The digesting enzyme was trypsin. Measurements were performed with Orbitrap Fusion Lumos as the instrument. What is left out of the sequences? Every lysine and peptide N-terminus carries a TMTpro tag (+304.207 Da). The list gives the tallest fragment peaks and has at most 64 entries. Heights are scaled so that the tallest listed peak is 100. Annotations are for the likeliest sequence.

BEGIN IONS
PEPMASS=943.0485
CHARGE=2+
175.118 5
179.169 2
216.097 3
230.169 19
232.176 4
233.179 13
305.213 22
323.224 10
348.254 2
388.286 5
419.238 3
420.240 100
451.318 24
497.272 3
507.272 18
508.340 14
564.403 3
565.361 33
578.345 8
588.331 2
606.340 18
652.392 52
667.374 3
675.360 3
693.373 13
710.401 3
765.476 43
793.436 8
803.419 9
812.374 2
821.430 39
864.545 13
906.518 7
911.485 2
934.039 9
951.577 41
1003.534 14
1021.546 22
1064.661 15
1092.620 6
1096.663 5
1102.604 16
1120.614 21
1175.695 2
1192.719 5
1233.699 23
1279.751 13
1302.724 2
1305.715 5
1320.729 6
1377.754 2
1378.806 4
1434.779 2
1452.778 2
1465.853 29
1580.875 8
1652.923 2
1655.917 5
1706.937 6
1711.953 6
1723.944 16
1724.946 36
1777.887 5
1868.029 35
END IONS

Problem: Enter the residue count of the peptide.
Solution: The peptide is 13 residues long.

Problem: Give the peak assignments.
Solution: internal-SQ = 216.10, whole tag = 305.21, b1 = 420.24, y1 = 451.32, b2 = 507.27, y2 = 508.34, y3 = 565.36, a3 = 578.35, b3-18 = 588.33, b3 = 606.34, y4 = 652.39, b4-18 = 675.36, b4 = 693.37, y5 = 765.48, a5 = 793.44, b5-18 = 803.42, b5 = 821.43, y6 = 864.55, p-18^2 = 934.04, y7 = 951.58, b7-18 = 1003.53, b7 = 1021.55, y8 = 1064.66, a8 = 1092.62, b8-18 = 1102.60, b8 = 1120.61, y9-17 = 1175.70, y9 = 1192.72, b9 = 1233.70, y10 = 1279.75, b10-18 = 1302.72, b10 = 1320.73, b11 = 1377.75, y11 = 1378.81, b12 = 1434.78, y12 = 1465.85

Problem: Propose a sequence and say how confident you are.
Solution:
  N[+0.9840]SVSQISVLSGGK (0.99)

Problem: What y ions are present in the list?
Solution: y1, y2, y3, y4, y5, y6, y7, y8, y9, y10, y11 and y12.

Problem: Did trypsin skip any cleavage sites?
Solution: No, none.